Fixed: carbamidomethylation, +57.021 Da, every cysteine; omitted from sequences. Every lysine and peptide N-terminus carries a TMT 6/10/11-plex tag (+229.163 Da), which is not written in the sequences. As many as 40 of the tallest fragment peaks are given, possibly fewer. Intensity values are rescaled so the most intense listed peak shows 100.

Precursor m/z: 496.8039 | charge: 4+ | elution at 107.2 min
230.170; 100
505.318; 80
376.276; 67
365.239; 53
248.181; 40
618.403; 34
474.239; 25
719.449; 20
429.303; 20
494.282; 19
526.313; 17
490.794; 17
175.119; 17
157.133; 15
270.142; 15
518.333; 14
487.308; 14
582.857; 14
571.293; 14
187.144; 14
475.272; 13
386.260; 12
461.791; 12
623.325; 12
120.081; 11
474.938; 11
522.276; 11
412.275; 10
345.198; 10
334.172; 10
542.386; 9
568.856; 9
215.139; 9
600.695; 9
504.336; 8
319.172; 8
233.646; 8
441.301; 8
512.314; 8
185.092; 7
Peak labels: 230.170 tag ion | 505.318 y2 | 376.276 y1 | 618.403 y3 | 719.449 y4 | 518.333 b5++ | 487.308 y2-H2O | 582.857 b6++ | 475.272 y6++
Interpretation: LAKTYETTLEK
Posterior probability: 0.99
Other candidates: nothing close
Mods: only the fixed ones | Formula: C82[13C]12H157N16[15N]3O26 | Monoisotopic mass: 1983.1861 Da | Precursor mass error: +0.2 ppm | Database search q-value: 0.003

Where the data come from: Species sampled: Homo sapiens. Sample conditions: material: lung tissue; clinical group: never-smoker lung adenocarcinoma without EGFR or ALK alteration; extract: tryptic peptides, high-pH reversed-phase fraction, global proteome; fraction: 8. Proteins were subjected to digestion with trypsin. For these measurements the instrument was Q Exactive and fragmentation was done by HCD.